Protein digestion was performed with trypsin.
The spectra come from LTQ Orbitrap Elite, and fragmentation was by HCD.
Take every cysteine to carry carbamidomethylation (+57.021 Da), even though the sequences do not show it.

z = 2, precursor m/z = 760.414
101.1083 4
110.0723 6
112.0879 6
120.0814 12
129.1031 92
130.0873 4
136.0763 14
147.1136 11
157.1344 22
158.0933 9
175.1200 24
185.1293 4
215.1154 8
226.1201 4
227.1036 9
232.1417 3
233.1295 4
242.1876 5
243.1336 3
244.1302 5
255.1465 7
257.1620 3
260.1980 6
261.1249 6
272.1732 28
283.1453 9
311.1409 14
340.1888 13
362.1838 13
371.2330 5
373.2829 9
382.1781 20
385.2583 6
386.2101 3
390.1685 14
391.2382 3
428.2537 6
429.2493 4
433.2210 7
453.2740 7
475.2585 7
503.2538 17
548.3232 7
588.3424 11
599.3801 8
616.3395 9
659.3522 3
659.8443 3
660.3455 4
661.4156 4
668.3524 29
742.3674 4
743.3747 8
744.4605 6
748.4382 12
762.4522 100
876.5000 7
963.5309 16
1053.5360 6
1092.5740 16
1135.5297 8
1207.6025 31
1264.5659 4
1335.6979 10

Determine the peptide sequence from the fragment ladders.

The uncharged mass of the precursor at m/z 760.414 (2+) is 1518.813 Da.

Start at 19.018 (water plus a proton) and follow the y series from the C-terminus:
y1 175.1200: +156.1022 = R
y2 272.1732: +97.0532 = P
y3 385.2583: +113.0851 = L/I
y4 548.3232: +163.0649 = Y
y6 748.4382: +200.1150 = tentatively L/I + S, or T + V, order unknown
y7 876.5000: +128.0618 = Q
y8 963.5309: +87.0309 = S
y9 1092.5740: +129.0431 = E
y10 1207.6025: +115.0285 = D
y11 1335.6979: +128.0954 = K
Final y -> MH+: 184.12 = tentatively A + L/I, order unknown

b series | from N-terminus | start H+ (1.007):
b2 185.1293: +184.1220 = tentatively A + L/I, order unknown
b4 428.2537: +243.1244 = tentatively D + K, or R + S, order unknown

Partial sequence: [184.1220 Da]KDESQ[200.1150 Da]YLPR. L = Leu or Ile.

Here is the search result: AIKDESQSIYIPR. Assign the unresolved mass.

184.1220 Da is AI, whose residues add up to 184.121.
200.1150 Da is SI, whose residues add up to 200.116.
Peptide mass: 1518.804 Da (calculated).

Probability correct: 99%
Peak assignments: 175.12 (y(1)) | 272.17 (y(2)) | 385.26 (y(3)) | 548.32 (y(4)) | 748.44 (y(6)) | 876.50 (y(7)) | 963.53 (y(8)) | 1092.57 (y(9)) | 1207.60 (y(10)) | 1335.70 (y(11)) | 668.35 (y(11)^2) | 185.13 (b(2)) | 428.25 (b(4)) | 158.09 (y(1)-NH3) | 255.15 (y(2)-NH3) | 659.35 (y(11)-H2O^2) | 659.84 (y(11)-NH3^2) | 157.13 (a(2)) | 101.11 (imm(K)) | 112.09 (imm(R-NH3)) | 136.08 (imm(Y)) | 660.35 (y(11)-NH3^2 iso1)